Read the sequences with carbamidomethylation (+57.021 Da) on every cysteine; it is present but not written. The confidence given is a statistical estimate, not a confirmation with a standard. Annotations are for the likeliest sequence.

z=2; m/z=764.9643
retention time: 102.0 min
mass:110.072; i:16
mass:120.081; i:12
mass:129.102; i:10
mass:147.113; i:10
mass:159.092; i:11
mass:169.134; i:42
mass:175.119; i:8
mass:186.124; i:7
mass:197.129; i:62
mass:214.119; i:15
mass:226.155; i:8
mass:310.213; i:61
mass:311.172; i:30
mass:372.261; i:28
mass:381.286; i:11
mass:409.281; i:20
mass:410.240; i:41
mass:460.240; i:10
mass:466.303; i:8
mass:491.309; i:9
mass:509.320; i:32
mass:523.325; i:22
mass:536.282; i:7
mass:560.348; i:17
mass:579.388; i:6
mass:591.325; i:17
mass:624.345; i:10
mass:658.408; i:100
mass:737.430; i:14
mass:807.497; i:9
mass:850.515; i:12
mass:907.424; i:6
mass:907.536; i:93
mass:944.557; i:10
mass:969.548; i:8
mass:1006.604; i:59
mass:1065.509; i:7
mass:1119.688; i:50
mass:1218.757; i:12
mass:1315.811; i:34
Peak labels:
y1	147.113
y3	372.261
y4	509.320
y5	624.345
y6	737.430
y7	850.515
y8	907.536
y9	1006.604
y10	1119.688
y10^2	560.348
y11	1218.757
y12	1315.811
y12^2	658.408
b2	214.119
b3	311.172
b4	410.240
b5	523.325
y1-18	129.102
y4-18	491.309
a2	186.124
internal-PV-28	169.134
internal-PV	197.129
internal-PK	226.155
internal-IPV	310.213
internal-PVLV	409.281
internal-PVLVG	466.303
internal-PVLVGL	579.388
imm H	110.072
Putative IDs:
1) (carb)-GIPVLVGLLDHPKK (99%)
Precursor mass error: +0.2 ppm | Intensity explained: 88% | Bond coverage: 11 of 13 | Protein match: Catenin delta-1 (CTNND1, O60716) | Location: 409-422

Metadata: Species: Homo sapiens. Conditions of this sample: material: bladder tissue; method: LC-MS/MS, Q Exactive HF. Digest: trypsin. Ions fragmented via HCD.